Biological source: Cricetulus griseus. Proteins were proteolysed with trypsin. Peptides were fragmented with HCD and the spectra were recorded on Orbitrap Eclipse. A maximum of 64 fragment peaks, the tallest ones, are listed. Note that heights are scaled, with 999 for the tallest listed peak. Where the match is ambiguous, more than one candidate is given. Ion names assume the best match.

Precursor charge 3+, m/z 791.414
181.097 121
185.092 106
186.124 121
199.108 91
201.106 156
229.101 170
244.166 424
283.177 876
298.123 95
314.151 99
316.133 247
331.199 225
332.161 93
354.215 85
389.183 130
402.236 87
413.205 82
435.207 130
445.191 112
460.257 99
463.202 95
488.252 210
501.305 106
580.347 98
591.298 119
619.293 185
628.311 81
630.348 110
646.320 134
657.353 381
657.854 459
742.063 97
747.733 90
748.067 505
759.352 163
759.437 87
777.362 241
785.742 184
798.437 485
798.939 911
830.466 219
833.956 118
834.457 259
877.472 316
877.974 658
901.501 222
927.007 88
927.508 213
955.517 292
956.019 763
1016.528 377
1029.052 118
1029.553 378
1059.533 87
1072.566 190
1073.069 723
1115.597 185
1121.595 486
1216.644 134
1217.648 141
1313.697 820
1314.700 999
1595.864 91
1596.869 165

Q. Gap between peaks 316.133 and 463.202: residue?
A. The difference is 147.069, which corresponds to phenylalanine (F), residue mass 147.068.

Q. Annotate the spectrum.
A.
- y2, 244.166
- y3, 331.199
- y4, 402.236
- y5, 501.305
- y6, 630.348
- y8, 830.466
- y9, 901.501
- y10, 1016.528
- y11, 1115.597
- y12, 1216.644
- y13, 1313.697
- y13^2+, 657.353
- y16, 1595.864
- y16^2+, 798.437
- y17^2+, 833.956
- y18^2+, 877.472
- y19^2+, 927.007
- y20^2+, 955.517
- y21^2+, 1029.052
- y22^2+, 1072.566
- y23^3+, 747.733
- b2, 229.101
- b3, 316.133
- b4, 463.202
- b6, 619.293
- b8, 777.362
- b11, 1059.533
- b3-18, 298.123
- b4-18, 445.191
- b8-18, 759.352
- a2, 201.106
- a4, 435.207
- a6, 591.298
- prec-17^3+, 785.742
- PT-18 internal, 181.097
- PS internal, 185.092
- GK internal, 186.124
- PT internal, 199.108
- PGK internal, 283.177
- PSF-18 internal, 314.151
- PSF internal, 332.161
- APGK internal, 354.215
- PSFG internal, 389.183
- PTVD internal, 413.205
- PSFGV internal, 488.252
- PGKPTV internal, 580.347
- y13^2+ M+1, 657.854
- y16^2+ M+1, 798.939
- y18^2+ M+1, 877.974
- y12 M+1, 1217.648
- y13 M+1, 1314.700
- y16 M+1, 1596.869

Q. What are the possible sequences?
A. MPSFGVSAPGKPTVDASLEVASPK (99%)